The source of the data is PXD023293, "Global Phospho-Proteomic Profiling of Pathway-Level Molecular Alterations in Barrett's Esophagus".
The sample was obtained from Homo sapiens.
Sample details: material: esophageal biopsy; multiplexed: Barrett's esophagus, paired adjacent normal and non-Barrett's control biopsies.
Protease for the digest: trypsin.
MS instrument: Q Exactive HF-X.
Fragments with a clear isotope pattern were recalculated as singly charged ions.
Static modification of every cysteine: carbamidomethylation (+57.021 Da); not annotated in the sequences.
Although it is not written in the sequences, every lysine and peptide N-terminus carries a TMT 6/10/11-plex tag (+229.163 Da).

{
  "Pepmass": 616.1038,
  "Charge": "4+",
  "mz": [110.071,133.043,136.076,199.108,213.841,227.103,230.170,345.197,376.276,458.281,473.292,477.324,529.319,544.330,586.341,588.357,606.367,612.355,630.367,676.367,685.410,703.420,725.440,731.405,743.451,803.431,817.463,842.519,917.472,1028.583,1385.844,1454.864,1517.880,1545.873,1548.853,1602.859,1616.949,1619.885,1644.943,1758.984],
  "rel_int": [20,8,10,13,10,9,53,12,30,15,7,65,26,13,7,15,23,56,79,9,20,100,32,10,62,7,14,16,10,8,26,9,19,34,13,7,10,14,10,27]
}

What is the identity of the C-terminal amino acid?
K (lysine).

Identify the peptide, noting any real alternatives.
DIATIVADKCVNPETK
Confidence in the match: 99%
Next best: -

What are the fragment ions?
y1 = 376.28, y2 = 477.32, y3 = 606.37, y4 = 703.42, y5 = 817.46, y9 = 1548.85, y10 = 1619.89, b1 = 345.20, b2 = 458.28, b3 = 529.32, b4 = 630.37, b5 = 743.45, b6 = 842.52, b8 = 1028.58, b9 = 1385.84, b10 = 1545.87, b11 = 1644.94, b12 = 1758.98, y3-H2O = 588.36, y4-H2O = 685.41, y10-NH3 = 1602.86, b4-H2O = 612.36, b5-H2O = 725.44, a10 = 1517.88, a11 = 1616.95, PE-CO internal = 199.11, PE internal = 227.10, DK internal = 473.29, ADK internal = 544.33, KCVN internal = 731.41, immonium C(cam) = 133.04, tag ion = 230.17

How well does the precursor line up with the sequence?
The m/z calculates to 616.1039, so the error is -0.2 ppm.

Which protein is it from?
Ribosome maturation protein SBDS (SBDS, Q9Y3A5), residues 110 to 125.

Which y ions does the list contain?
y1, y2, y3, y4, y5, y9 and y10.

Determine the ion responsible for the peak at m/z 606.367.
Identity of m/z 606.367: y3 - the last 3 residues (ETK), charge 1+.